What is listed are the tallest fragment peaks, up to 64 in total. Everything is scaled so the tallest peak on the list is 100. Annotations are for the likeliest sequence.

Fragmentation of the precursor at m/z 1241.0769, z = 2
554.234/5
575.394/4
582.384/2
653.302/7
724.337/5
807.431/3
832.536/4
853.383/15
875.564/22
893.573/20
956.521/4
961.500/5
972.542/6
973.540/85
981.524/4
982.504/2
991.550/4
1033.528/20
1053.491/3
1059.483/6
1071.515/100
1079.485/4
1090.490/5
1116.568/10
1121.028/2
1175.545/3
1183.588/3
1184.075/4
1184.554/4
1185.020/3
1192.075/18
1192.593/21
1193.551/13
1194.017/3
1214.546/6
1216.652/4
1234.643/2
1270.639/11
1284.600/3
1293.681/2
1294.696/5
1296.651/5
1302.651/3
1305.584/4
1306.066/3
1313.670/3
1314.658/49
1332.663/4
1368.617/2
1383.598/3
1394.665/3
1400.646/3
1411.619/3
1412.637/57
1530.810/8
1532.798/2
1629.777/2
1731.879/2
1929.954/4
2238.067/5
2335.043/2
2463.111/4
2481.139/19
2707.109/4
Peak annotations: {"b7": 554.23, "y5": 582.38, "b8": 653.30, "b9": 724.34, "b10": 853.38, "b13-H3PO4": 1090.49, "y11": 1293.68, "y14-H3PO4": 1530.81}
Leading candidate: SGGSGHAVAEPAS[Phospho]PEQELDQNK[Label:2H(4)]GK[Label:2H(4)]
Reliability: 90%
Not ruled out: none in contention
Formula: C98H150[2H]8N31O42P | Calculated mass: 2480.1420 Da | Error: -1.1 ppm | Matched intensity: 8% | Organism: Homo sapiens | Observed mass: 2480.139 Da | Residues the ladder does not order: S1-A7, P11-S13, P14-D19, Q20-K24

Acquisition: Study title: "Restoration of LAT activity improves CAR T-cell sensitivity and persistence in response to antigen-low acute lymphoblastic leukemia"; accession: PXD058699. Organism of origin: Homo sapiens. The peptides come from proteins digested with trypsin. MS/MS acquired on Q Exactive HF-X. Processing: isotope clusters collapsed and converted to charge 1; other peaks left as measured.